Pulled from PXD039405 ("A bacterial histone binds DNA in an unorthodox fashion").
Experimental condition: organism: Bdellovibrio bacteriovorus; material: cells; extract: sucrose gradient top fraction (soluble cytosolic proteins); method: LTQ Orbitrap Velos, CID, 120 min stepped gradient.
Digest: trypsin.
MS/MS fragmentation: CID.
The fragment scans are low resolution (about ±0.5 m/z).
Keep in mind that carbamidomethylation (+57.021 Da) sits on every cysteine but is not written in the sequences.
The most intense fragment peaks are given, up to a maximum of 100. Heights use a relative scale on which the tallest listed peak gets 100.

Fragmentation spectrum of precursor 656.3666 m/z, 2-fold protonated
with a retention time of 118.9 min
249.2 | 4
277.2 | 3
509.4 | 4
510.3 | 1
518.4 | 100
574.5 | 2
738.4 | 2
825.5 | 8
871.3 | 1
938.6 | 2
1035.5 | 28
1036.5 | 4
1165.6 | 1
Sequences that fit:
#1 YLPLSVESYIK (0.99)
PTMs: none
Molecular formula: C63H98N12O18
Precursor error: +4.9 ppm
Explained intensity: 98%
Bond coverage: 6 of 10
Source protein: Multifunctional fusion protein (rsfS, Q6MGS6)
Residues the ladder does not order: Y1-L2, V6-E7, S8-I10
Assignments: 510.3 y(4) | 738.4 y(6) +VE | 825.5 y(7) +S | 938.6 y(8) +L | 1035.5 y(9) +P | 518.4 y(9)++ | 277.2 b(2) +YL | 1165.6 b(10) | 509.4 y(9)-H2O++ | 249.2 a(2) | 1036.5 y(9) M+1